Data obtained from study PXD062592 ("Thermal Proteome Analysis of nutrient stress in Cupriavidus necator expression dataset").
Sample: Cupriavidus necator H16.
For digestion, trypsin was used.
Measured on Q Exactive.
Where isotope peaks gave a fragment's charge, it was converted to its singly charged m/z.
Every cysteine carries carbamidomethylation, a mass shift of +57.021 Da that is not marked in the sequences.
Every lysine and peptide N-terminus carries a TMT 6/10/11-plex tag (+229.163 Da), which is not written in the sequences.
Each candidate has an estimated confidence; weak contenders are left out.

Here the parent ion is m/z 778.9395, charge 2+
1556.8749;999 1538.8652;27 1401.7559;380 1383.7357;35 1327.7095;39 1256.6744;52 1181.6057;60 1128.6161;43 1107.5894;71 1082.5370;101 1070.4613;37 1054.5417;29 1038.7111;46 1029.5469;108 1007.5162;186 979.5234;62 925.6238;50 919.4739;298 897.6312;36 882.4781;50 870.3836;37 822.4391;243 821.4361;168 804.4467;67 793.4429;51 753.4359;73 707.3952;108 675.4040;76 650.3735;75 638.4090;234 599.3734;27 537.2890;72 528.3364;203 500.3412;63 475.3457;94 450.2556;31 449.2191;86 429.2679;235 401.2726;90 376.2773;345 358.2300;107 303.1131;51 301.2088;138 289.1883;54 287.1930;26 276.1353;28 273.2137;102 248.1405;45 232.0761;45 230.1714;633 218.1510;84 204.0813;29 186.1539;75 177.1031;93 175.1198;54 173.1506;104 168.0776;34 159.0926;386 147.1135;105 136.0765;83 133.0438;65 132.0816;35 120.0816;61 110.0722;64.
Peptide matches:
- AGAVFEDYVK (99%)
PTMs: only the fixed ones
Chemical formula: C67[13C]8H115N13[15N]2O20
Monoisotopic mass: 1555.8652 Da
Precursor error: -0.5 ppm
Matched intensity: 57%
Bond coverage: 9 of 9
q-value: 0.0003
Protein: peptidylprolyl isomerase (H16_A1514, Q0KBH5)
Location: 96-105
Taxon: Cupriavidus necator
Neutral mass: 1555.864 Da
Peptide ends: one end was not made by the enzyme
Stretches of unproven order: none
Peak assignments: 120.08 immonium F, 136.08 immonium Y, 230.17 whole tag, 273.21 a1, 301.21 b1, 358.23 b2, 376.28 y1, 401.27 a3, 429.27 b3, 475.35 y2, 500.34 a4, 528.34 b4, 638.41 y3, 675.40 b5, 753.44 y4, 804.45 b6, 882.48 y5, 919.47 b7, 1029.55 y6, 1054.54 a8, 1082.54 b8, 1128.62 y7, 1181.61 b9, 1256.67 y9, 1556.87 parent